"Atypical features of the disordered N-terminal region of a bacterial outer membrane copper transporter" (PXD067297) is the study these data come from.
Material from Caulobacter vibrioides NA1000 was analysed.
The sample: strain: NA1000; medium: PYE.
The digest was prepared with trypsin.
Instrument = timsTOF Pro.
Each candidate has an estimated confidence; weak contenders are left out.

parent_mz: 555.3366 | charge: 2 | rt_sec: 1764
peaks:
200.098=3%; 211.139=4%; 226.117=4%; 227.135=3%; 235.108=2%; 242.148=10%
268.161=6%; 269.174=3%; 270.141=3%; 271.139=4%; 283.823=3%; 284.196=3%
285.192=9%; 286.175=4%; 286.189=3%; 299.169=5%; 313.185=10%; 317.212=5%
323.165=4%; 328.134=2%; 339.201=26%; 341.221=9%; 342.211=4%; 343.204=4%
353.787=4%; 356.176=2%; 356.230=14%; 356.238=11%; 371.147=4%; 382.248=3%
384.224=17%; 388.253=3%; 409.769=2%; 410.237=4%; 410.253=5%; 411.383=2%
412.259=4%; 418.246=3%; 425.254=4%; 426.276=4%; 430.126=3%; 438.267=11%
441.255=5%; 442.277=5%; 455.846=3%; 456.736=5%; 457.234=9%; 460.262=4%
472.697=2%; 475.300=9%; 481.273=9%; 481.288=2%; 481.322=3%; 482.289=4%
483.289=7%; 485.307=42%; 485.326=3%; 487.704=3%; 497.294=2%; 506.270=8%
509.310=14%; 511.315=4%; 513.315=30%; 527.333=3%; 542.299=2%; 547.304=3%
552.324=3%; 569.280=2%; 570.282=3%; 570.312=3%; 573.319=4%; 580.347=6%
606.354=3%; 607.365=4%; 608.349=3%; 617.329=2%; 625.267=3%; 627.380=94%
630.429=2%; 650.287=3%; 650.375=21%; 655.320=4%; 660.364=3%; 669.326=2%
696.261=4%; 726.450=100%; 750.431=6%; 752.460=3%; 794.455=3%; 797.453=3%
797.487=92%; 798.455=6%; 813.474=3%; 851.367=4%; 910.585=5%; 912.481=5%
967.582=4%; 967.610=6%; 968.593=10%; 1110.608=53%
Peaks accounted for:
  726.450 y8
  627.380 y7
  797.487 y9
  485.307 y5
  339.201 internal VAAP
  384.224 b5
  356.230 a5
  242.148 internal AGL
  313.185 b4
  285.192 a4
  483.289 b6
  967.582 y11
  388.253 y4
  284.196 internal LAV
Suggested sequence: AAGLAVAAPAVAK 0.99
Molecular formula: C50H88N14O14; Calculated monoisotopic mass: 1108.6604 Da; Error: -1.6 ppm; Explained intensity: 49%; Bond coverage: 6 of 12; Protein match: Two-component response regulator (CCNA_02783, A0A0H3CD37); Residues whose order the peaks leave open: G3-L4, A10-K13